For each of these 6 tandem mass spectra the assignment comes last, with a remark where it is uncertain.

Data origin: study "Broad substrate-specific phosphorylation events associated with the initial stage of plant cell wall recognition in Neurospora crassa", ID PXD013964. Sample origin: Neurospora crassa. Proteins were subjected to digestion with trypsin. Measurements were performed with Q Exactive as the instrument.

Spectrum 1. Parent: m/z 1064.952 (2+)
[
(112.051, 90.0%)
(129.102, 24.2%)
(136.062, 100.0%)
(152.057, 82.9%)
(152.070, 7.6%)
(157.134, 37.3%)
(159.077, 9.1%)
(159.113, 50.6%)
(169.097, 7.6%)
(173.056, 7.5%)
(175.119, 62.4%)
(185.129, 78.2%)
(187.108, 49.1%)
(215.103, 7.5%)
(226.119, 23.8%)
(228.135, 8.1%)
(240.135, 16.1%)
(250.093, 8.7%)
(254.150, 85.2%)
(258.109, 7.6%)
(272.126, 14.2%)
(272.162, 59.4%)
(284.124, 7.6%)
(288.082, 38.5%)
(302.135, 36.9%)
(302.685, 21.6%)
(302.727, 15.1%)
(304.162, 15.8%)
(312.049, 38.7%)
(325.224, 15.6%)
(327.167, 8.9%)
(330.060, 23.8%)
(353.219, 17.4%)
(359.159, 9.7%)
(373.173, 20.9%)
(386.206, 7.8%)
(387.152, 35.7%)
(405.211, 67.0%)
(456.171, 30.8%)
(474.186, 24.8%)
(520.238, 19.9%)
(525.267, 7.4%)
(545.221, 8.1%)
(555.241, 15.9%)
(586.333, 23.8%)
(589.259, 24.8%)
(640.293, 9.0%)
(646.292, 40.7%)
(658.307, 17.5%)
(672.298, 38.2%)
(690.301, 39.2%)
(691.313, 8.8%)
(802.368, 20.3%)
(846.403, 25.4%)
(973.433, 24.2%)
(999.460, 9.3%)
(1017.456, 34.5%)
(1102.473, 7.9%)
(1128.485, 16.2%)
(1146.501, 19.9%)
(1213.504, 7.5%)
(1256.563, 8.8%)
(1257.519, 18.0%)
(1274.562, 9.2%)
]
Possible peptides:
1. IASVDGDVQEGNGVTS[+79.9663]DTER (0.95)
Elemental formula: C81H134N25O40P
Share of listed intensity explained: 46%
Source protein: NF-X1 finger transcription factor (NCU03273, Q7SEF5)
Location: 1180-1199
Organism: Neurospora crassa
Interpreted peaks:
a2: 157.13
y1: 175.12
b2: 185.13
b3-H2O: 254.15
int(VDG): 272.13
b3: 272.16
int(SVD-H2O): 284.12
int(DGD): 288.08
int(SVD): 302.14
y2: 304.16
b4-H2O: 353.22
int(SVDG): 359.16
int(ASVD): 373.17
int(VDGD): 387.15
y3: 405.21
y4: 520.24
b6-H2O: 525.27
y5-H3PO4: 589.26
b7-H2O: 640.29
b7: 658.31
y6-H3PO4: 690.30
y8-H3PO4: 846.40
y10-H3PO4: 1017.46
y11-H3PO4: 1146.50
y12-H3PO4: 1274.56

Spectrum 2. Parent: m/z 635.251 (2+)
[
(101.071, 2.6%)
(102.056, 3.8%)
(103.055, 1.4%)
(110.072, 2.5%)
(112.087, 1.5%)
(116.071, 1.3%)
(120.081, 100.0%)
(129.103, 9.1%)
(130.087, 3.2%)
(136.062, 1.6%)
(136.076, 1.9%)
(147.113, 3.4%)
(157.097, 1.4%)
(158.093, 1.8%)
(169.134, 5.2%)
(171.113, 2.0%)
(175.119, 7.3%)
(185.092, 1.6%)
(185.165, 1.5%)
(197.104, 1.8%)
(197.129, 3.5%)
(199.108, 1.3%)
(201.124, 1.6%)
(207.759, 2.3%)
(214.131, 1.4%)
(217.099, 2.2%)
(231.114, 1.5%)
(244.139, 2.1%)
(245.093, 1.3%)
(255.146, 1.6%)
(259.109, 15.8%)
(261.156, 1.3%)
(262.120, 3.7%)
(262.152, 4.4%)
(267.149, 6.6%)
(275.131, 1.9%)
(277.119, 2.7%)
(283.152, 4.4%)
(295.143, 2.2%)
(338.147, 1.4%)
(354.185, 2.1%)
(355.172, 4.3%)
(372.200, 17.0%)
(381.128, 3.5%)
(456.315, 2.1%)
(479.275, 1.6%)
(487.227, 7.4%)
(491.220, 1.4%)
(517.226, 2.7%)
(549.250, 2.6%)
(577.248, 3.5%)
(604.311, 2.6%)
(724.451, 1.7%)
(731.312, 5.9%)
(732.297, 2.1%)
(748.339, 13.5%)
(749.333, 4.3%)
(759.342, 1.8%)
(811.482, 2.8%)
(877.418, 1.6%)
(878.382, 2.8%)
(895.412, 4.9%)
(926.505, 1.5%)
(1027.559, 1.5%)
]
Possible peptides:
1. [+42.0106]-SFFNFDQS[+79.9663]R (0.99)
Elemental formula: C54H73N14O20P
Share of listed intensity explained: 62%
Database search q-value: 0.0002
Source protein: Topisomerase II associated protein (NCU06540, Q7S9I6)
Location: 2-10
Organism: Neurospora crassa
Interpreted peaks:
imm. Q: 101.07
a1: 102.06
imm. R-NH3: 112.09
imm. F: 120.08
y1-NH3: 158.09
y1: 175.12
y2-H3PO4: 244.14
b2-H2O: 259.11
int(FN): 262.12
int(FF-CO): 267.15
b2: 277.12
int(FF): 295.14
y3-H3PO4: 372.20
y4-H3PO4: 487.23
y6-H3PO4: 748.34
y7-H3PO4: 895.41

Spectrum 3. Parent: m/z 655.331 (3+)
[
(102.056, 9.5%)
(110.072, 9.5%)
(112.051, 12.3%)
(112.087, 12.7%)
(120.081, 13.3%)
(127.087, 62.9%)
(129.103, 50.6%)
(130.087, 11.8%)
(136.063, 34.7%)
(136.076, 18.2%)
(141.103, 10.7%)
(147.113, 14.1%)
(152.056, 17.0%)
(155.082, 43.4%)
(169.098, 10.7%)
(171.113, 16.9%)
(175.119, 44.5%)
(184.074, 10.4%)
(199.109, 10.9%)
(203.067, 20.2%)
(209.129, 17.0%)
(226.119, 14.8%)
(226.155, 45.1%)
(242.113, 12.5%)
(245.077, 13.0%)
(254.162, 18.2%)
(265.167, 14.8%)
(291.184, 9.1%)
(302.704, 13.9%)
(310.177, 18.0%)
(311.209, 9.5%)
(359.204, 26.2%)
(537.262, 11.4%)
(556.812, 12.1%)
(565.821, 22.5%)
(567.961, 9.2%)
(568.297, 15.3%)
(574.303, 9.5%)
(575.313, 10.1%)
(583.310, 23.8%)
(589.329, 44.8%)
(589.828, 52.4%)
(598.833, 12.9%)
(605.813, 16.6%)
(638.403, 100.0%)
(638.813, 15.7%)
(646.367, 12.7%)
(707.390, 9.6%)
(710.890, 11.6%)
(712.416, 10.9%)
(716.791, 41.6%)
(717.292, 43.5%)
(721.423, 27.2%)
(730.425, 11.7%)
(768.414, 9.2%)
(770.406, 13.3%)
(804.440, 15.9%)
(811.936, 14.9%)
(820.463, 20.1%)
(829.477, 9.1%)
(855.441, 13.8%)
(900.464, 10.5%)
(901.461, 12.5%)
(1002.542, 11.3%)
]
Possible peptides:
1. KPT[+79.9663]PPISRTST[+79.9663]PPVIGR (0.35)
2. KPTPPISRTS[+79.9663]T[+79.9663]PPVIGR (0.20)
3. KPTPPISRT[+79.9663]ST[+79.9663]PPVIGR (0.10)
4. KPTPPIS[+79.9663]RTST[+79.9663]PPVIGR (0.10)
Interpreted peaks (first sequence):
imm. R-NH3: 112.09
y1: 175.12
b2-NH3: 209.13
b2: 226.16
y6: 638.40
y7-H3PO4: 721.42
y14-H3PO4++: 730.43
y14-H2O++: 770.41

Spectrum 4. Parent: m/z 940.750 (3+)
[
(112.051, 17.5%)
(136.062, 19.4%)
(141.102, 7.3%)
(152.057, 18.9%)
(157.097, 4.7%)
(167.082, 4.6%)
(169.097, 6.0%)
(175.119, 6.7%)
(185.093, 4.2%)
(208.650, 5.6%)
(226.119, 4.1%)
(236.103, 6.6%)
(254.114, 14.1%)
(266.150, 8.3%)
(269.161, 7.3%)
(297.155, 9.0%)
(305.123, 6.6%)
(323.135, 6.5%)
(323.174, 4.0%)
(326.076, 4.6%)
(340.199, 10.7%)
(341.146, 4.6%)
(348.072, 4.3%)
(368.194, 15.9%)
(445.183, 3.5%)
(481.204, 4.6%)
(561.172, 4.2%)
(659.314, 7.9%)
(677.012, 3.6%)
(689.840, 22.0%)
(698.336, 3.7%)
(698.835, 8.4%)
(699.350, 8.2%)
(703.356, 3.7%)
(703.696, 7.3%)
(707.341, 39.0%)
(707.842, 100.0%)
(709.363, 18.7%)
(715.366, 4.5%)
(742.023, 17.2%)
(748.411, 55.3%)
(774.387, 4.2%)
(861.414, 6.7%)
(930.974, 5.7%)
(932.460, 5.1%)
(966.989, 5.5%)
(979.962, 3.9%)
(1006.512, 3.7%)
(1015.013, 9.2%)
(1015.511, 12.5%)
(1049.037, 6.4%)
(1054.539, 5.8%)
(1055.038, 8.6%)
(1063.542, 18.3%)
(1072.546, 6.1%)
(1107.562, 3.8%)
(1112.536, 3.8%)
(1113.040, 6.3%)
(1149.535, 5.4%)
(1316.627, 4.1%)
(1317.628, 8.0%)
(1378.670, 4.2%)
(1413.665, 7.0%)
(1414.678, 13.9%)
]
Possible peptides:
1. ASS[+79.9663]PSSPPAGGSTGVSSARPSS[+79.9663]PPPPGGAR (0.30)
2. AS[+79.9663]SPSSPPAGGSTGVSSARPSS[+79.9663]PPPPGGAR (0.10)
3. ASS[+79.9663]PSSPPAGGSTGVSSARPS[+79.9663]SPPPPGGAR (0.05)
Interpreted peaks (first sequence):
y1: 175.12
int(PAG): 226.12
int(PPA): 266.15
int(PPAG): 323.17
b3: 326.08
y14-H2O++: 698.34
y14-NH3++: 698.84
y14++: 707.34
y8: 748.41
y21-H3PO4++: 930.97
y21++: 979.96
y23-H3PO4++: 1015.01
y23-H3PO4++ M+1: 1015.51
y24-H3PO4++: 1063.54
y24++: 1112.54
y24++ M+1: 1113.04
y14: 1413.67

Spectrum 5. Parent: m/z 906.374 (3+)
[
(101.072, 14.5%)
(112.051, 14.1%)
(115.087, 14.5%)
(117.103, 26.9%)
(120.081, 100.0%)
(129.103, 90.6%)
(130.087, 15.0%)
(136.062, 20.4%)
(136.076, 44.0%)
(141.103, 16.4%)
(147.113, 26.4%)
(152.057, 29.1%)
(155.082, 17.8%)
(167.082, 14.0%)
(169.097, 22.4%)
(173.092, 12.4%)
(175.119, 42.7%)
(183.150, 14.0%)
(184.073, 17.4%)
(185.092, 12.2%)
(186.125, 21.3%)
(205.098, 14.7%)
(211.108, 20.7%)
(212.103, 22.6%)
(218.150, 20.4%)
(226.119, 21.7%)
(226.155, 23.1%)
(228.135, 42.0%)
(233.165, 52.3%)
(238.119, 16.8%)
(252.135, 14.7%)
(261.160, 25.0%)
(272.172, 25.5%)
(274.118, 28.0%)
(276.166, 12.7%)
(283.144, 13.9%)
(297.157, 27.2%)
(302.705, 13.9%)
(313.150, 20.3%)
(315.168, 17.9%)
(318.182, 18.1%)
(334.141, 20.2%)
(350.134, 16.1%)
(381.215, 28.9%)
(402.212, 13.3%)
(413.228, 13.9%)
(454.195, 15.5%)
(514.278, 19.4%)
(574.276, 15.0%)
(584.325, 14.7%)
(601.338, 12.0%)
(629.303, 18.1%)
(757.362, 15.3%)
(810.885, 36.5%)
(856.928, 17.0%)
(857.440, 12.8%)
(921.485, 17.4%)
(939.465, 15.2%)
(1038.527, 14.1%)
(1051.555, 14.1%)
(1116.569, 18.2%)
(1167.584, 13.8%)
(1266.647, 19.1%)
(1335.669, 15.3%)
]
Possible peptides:
1. IFGEYFGS[+79.9663]PASTDEVS[+79.9663]LQDTHTR (0.55)
2. IFGEYFGSPAS[+79.9663]TDEVS[+79.9663]LQDTHTR (0.20)
3. IFGEY[+79.9663]FGSPASTDEVS[+79.9663]LQDTHTR (0.10)
4. IFGEYFGSPAST[+79.9663]DEVS[+79.9663]LQDTHTR (0.10)
Source protein: P-type Na(+) transporter (ena-1, Q1K506)
Location: 1078-1100
Organism: Neurospora crassa
Interpreted peaks (first sequence):
imm. Q: 101.07
imm. F: 120.08
imm. Y: 136.08
y1: 175.12
a2: 233.17
b2: 261.16
y2: 276.17
b3: 318.18
int(FGE): 334.14
int(GEY): 350.13
y3: 413.23
y4: 514.28
y5: 629.30
b6: 757.36
y8-H3PO4: 939.47
y9-H3PO4: 1038.53
y10-H3PO4: 1167.58

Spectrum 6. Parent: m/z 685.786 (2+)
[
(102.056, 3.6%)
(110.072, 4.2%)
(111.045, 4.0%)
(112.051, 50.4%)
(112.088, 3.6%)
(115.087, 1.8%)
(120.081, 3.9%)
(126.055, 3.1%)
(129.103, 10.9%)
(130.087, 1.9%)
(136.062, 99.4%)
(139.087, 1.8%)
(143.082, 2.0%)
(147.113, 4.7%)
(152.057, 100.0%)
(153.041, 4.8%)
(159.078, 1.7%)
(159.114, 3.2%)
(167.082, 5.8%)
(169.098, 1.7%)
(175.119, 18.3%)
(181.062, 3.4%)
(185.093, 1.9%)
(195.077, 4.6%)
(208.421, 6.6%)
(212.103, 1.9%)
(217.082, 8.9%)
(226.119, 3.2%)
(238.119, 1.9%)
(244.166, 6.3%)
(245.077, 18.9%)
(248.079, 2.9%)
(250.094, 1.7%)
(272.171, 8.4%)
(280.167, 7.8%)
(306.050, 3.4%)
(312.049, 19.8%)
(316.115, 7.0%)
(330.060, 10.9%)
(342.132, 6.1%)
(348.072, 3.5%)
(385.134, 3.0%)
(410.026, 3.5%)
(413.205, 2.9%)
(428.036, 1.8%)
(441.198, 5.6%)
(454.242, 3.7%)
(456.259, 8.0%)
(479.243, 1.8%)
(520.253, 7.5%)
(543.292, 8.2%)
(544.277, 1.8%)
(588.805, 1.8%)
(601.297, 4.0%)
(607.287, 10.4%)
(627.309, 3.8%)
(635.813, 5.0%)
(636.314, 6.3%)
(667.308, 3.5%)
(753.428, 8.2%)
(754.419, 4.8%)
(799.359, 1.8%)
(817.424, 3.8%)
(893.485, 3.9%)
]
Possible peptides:
1. DEAAS[+79.9663]PLSPTM[+15.9949]R (0.90)
Elemental formula: C52H88N15O24PS
Share of listed intensity explained: 19%
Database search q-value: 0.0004
Source protein: M protein, serotype 2.1 (NCU08962, Q7S7F2)
Location: 542-553
Organism: Neurospora crassa
Interpreted peaks:
imm. E: 102.06
imm. R-NH3: 112.09
y1: 175.12
a2: 217.08
b2: 245.08
b3: 316.12
y4-CH4SO: 456.26
y9-H3PO4++: 479.24
y4: 520.25
y5-CH4SO: 543.29
y5: 607.29
y7-CH4SO: 753.43
y7: 817.42